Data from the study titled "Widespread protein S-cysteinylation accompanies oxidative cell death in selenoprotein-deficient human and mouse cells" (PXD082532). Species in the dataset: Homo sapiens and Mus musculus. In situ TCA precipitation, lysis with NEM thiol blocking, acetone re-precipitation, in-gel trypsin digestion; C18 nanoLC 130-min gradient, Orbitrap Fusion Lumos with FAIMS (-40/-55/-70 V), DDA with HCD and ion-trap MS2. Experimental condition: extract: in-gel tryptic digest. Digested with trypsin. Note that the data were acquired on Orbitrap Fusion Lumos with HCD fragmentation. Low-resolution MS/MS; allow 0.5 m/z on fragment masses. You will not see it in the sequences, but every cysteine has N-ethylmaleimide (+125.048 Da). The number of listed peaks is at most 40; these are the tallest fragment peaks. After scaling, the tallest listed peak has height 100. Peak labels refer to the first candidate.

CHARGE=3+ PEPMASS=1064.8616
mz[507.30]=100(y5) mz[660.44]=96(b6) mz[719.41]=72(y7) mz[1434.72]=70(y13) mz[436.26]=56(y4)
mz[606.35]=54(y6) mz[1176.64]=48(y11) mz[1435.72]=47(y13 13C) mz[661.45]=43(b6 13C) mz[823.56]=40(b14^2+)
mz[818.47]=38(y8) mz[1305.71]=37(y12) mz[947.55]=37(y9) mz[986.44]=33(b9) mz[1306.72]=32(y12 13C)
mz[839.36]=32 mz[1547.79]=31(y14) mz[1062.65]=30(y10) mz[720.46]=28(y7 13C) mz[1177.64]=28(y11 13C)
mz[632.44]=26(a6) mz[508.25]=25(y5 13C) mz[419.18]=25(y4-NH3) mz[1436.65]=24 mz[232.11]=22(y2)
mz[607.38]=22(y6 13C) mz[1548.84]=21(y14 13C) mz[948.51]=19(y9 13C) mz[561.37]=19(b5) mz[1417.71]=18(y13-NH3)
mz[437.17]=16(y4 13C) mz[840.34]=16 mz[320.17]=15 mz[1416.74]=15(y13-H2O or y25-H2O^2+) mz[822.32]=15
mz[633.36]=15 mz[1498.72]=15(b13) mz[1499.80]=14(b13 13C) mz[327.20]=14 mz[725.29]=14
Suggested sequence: KITAFVPNDGCLNFIEENDEVLVAGFGR
Confidence: secure, 99%
Other contenders: none in contention
Calculated mass: 3191.5598 Da
Mass error: +1.0 ppm
Intensity explained: 89%
From protein: Small ribosomal subunit protein uS12 (RPS23, P62266)
Position in protein: 80-107
Stretches of unproven order: K1-F5, P7-D9, G10-N13, G25-F26, G27-R28